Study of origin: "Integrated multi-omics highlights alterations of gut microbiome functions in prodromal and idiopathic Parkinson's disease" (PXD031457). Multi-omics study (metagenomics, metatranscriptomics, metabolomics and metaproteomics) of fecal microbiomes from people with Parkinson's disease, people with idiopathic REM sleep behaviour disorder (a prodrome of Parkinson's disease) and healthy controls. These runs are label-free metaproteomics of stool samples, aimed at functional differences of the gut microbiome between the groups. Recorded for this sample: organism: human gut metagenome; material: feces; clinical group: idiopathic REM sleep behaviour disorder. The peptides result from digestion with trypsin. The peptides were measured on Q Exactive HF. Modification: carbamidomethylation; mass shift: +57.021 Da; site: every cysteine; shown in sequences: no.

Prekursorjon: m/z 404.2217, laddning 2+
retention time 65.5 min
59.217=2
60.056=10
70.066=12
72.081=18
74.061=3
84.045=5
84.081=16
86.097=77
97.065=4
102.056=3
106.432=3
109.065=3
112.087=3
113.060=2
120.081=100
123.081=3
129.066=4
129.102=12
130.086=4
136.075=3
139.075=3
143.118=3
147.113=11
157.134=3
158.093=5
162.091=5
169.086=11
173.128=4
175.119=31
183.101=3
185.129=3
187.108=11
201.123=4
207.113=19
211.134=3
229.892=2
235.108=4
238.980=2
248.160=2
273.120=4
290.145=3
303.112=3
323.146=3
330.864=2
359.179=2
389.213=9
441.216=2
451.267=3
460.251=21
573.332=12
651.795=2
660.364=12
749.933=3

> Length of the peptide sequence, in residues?
Its length is 7 residues.

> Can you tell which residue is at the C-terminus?
Arginine (R)

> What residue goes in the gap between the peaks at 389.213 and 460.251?
The spacing comes out at 71.038. That corresponds to alanine (A), residue mass 71.037.

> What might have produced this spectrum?
FSLAVDR
ID confidence: near certain

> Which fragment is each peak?
120.08: imm(F) | 86.10: imm(L/I) | 175.12: y1 | 460.25: y4 | 207.11: a2 | 72.08: imm(V) | 573.33: y5 | 660.36: y6 | 389.21: y3 | 158.09: y1-NH3 | 235.11: b2 | 173.13: int. SL-CO | 273.12: y2-NH3 | 201.12: int. SL | 157.13: int. LA-CO | 290.15: y2 | 112.09: imm(R-NH3) | 185.13: int. LA

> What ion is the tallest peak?
The m/z 120.081 peak is imm(F), meaning the immonium ion of phenylalanine.